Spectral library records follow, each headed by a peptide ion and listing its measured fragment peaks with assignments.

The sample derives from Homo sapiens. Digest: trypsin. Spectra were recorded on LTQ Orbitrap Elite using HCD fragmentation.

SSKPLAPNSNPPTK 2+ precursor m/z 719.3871
129.102	100	y1-H2O
130.086	3	y1-NH3
147.076	1	a2
147.112	10	y1
156.076	1	?
161.312	2	?
167.081	1	?
171.075	2	?
175.118	8	?
183.149	7	?
189.086	4	?
195.076	14	?
198.124	2	?
211.143	9	?
212.102	3	?
213.087	24	?
216.134	10	?
216.153	2	?
217.081	11	?
226.118	9	?
234.144	9	?
240.134	2	?
244.128	12	?
267.144	2	?
270.106	2	?
278.150	2	?
282.180	16	int PLA
285.155	7	b3-H2O
305.180	4	?
306.118	4	?
314.169	3	?
324.129	7	?
333.186	2	?
345.215	6	y3
355.157	2	?
373.171	3	?
420.210	4	?
424.252	3	y4-H2O
442.266	54	y4
452.253	9	?
453.173	2	?
460.202	3	?
463.241	3	y9++
566.329	2	b6-H2O
568.309	11	y11++
584.339	4	b6
589.242	3	?
596.294	3	?
611.795	9	?
613.818	3	?
625.784	3	?
632.857	3	?
643.331	3	y6
650.299	7	?
654.329	19	?
661.818	3	?
694.350	3	?
710.826	8	?
729.392	4	?
763.387	3	?
832.399	3	?
837.406	7	y8-NH3
850.414	17	?
854.433	51	y8
860.379	7	?
903.505	13	?
918.402	3	?
925.467	18	y9
927.458	4	?
961.452	3	?
979.453	22	?
980.468	8	?
984.471	12	?
1014.530	8	?
1038.552	4	y10
1113.495	13	?
1118.576	4	y11-NH3
1135.609	51	y11
1222.580	7	?
Posterior probability: 99%

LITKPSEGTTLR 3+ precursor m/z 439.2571
120.081	25	?
129.102	91	?
130.086	12	?
133.043	4	?
136.075	17	?
141.102	3	?
143.117	10	?
147.112	18	?
155.118	4	?
157.097	4	?
157.133	4	?
158.092	5	y1-NH3
159.091	5	?
159.112	16	?
167.093	6	?
169.133	4	?
173.128	12	?
175.119	30	y1
179.048	3	?
181.060	3	?
183.112	7	?
185.091	4	?
185.128	6	?
187.107	6	?
187.143	7	?
197.128	4	?
199.180	37	a2
200.139	4	?
201.123	8	?
207.112	4	?
212.138	6	?
215.139	6	?
216.097	9	?
219.149	3	?
227.175	4	b2
230.149	15	?
233.164	3	?
240.134	3	?
246.127	6	?
246.180	6	?
250.117	4	?
256.165	4	?
260.196	3	?
273.134	10	?
288.203	4	y2
294.179	3	?
301.128	8	?
310.176	9	?
339.718	3	?
361.197	39	?
372.196	3	?
383.198	3	?
389.250	5	y3
391.234	3	?
400.231	7	?
402.234	3	?
413.004	3	?
413.254	3	?
421.218	3	?
421.721	3	y8-H2O++
430.727	16	y8++
464.224	8	?
480.280	3	?
486.260	3	y9-NH3++
490.297	3	y4
494.774	8	y9++
512.261	5	?
512.763	5	?
513.317	3	?
515.225	3	?
532.288	6	?
547.323	17	y5
575.288	4	?
577.313	5	?
579.312	3	?
601.346	3	?
603.300	4	?
605.296	3	?
633.353	4	?
642.353	4	?
647.362	5	?
651.331	4	?
664.402	10	?
676.359	12	y6
678.343	9	?
692.317	4	?
729.386	4	?
738.354	7	?
739.359	9	?
745.377	4	y7-H2O
750.346	3	?
762.391	4	?
763.391	27	y7
775.426	4	?
778.345	8	?
842.435	9	y8-H2O
843.427	6	y8-NH3
849.409	3	?
860.446	100	y8
877.403	4	?
Posterior probability: 99%

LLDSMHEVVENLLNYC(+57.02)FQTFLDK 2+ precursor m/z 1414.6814
120.080	7	imm(F)
127.039	31	?
129.102	6	y1-H2O
130.086	3	y1-NH3
136.075	5	imm(Y)
145.049	4	?
147.112	5	y1
169.049	17	?
175.118	5	?
183.112	3	?
187.060	25	?
199.180	4	a2
201.121	3	int LD-CO
205.070	15	?
211.061	3	?
227.174	5	b2
228.133	5	int NL
229.071	23	?
229.118	5	int LD
232.140	6	?
237.636	3	?
245.130	4	?
247.080	14	?
249.123	4	int TF
261.159	4	int FL
262.139	19	y2
267.109	17	int HE
276.132	4	int FQ
289.091	8	?
334.105	4	int DSM
342.203	4	b3
343.159	33	int VEN
348.166	4	?
359.170	4	?
375.224	22	y3
393.213	3	?
398.149	4	int MHE
402.245	7	?
411.223	12	b4-H2O
428.249	12	?
429.179	4	?
429.236	6	b4
436.164	5	int C(+57.02)FQ
438.144	4	int NYC(+57.02)
447.189	5	int LDSM
456.244	22	int VENL
458.245	4	?
465.249	4	?
472.254	4	?
484.276	6	?
485.180	4	int SMHE
497.209	4	?
499.297	4	?
503.291	13	?
522.289	24	y4
537.213	4	int C(+57.02)FQT
584.247	17	?
587.284	4	?
600.209	4	?
616.380	6	?
623.338	35	y5
669.335	23	a6
683.320	5	?
697.334	32	b6
713.291	6	?
728.366	4	?
734.372	12	y6-NH3
751.394	6	y6
798.378	18	a7
808.358	5	b7-H2O
812.367	6	?
826.373	86	b7
897.448	14	a8
898.459	28	y7
925.442	70	b8
997.578	100	?
1024.512	35	b9
1040.496	12	y8-H2O
1058.497	28	y8
1153.546	30	b10
1221.558	15	y9
1225.686	12	?
1267.594	27	b11
1335.605	29	y10
1380.686	26	b12
1405.663	5	precursor-H2O++
1406.651	11	?
1448.701	23	y11
1493.776	14	b13
1494.742	7	?
1562.755	6	?
1607.777	7	?
1676.821	16	?
1804.849	15	y14
1806.886	6	?
1903.916	23	y15
2003.985	6	?
Posterior probability: 99%